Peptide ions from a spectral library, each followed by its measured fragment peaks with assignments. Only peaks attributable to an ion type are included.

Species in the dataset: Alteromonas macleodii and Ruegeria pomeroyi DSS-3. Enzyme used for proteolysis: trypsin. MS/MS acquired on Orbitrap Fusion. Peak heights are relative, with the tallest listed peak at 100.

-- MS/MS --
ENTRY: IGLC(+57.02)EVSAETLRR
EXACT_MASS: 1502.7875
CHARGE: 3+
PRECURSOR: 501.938
158.092(12) "y1-17"
171.113(21) "b2"
175.119(94) "y1"
331.142(8) "int. GLC(+57.02)"
416.735(11) "y7^2"
466.270(24) "y8^2"
530.790(25) "y9^2"
610.806(62) "y10^2"
667.343(24) "y11^2"
695.858(100) "y12^2"
815.438(18) "y7-17"
How sure: 0.99

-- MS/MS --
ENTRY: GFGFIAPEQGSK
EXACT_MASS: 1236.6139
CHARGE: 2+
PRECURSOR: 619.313
177.102(70) "a2"
199.107(35) "int. PE-28"
205.097(45) "b2"
227.102(73) "int. PE"
262.118(50) "b3"
273.159(8) "y3-18"
291.165(10) "y3"
318.180(9) "int. GFI"
323.163(4) "y6^2"
355.161(13) "int. PEQ"
381.191(28) "a4"
401.215(11) "y4-18"
402.198(13) "y4-17"
409.186(11) "b4"
412.180(4) "int. PEQG"
419.224(18) "y4"
426.197(4) "int. APEQ"
530.258(4) "y5-18"
548.268(8) "y5"
627.309(7) "y6-18"
628.297(5) "y6-17"
645.319(100) "y6"
698.346(8) "y7-18"
716.356(86) "y7"
829.440(43) "y8"
1033.530(15) "y10"
How sure: 0.99

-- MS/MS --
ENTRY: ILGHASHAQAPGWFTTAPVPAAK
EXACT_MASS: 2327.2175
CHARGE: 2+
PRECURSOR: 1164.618
169.097(9) "int. AP"
200.140(3) "y2-18"
218.150(16) "y2"
240.134(15) "int. PAA"
289.186(3) "y3"
365.218(3) "int. APVP"
368.229(5) "y4-18"
379.208(3) "int. LGHA"
386.239(100) "y4"
393.260(3) "a4"
421.255(6) "b4"
436.258(5) "int. PVPAA"
492.290(9) "b5"
579.322(3) "b6"
582.361(30) "y6"
653.400(9) "y7"
688.387(6) "a7"
716.382(8) "b7"
737.374(2) "b14^2"
754.452(3) "y8"
759.419(3) "a8"
787.416(13) "b8"
855.485(5) "y9"
864.938(5) "b17-18^2"
915.478(18) "b9"
986.517(34) "b10"
1002.550(2) "y10"
1326.674(3) "b13"
1342.713(20) "y13"
1413.749(7) "y14"
1473.749(3) "b14"
1612.845(3) "y16"
1728.870(7) "b17-18"
1746.863(9) "b17"
1942.987(14) "b19"
How sure: 0.99

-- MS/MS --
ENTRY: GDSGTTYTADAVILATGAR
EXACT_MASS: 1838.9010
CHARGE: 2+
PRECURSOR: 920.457
159.076(4) "int. GT"
173.056(3) "b2"
175.119(10) "y1"
228.098(7) "int. SGT-18"
237.123(6) "int. TY-28"
242.076(4) "b3-18"
246.108(5) "int. SGT"
247.108(3) "int. TY-18"
260.086(5) "b3"
265.118(7) "int. TY"
299.099(7) "b4-18"
303.177(9) "y3"
317.108(3) "b4"
387.197(3) "y4-17"
400.145(11) "b5-18"
404.225(15) "y4"
418.156(8) "b5"
458.230(3) "y5-17"
475.262(26) "y5"
501.194(16) "b6-18"
519.204(5) "b6"
571.316(3) "y6-17"
588.345(31) "y6"
664.256(9) "b7-18"
701.430(37) "y7"
765.302(3) "b8-18"
800.496(22) "y8"
871.534(40) "y9"
986.562(45) "y10"
1057.599(60) "y11"
1158.646(100) "y12"
1303.702(5) "y13-18"
1304.689(3) "y13-17"
1321.709(56) "y13"
1422.756(33) "y14"
1523.798(4) "y15"
How sure: 0.99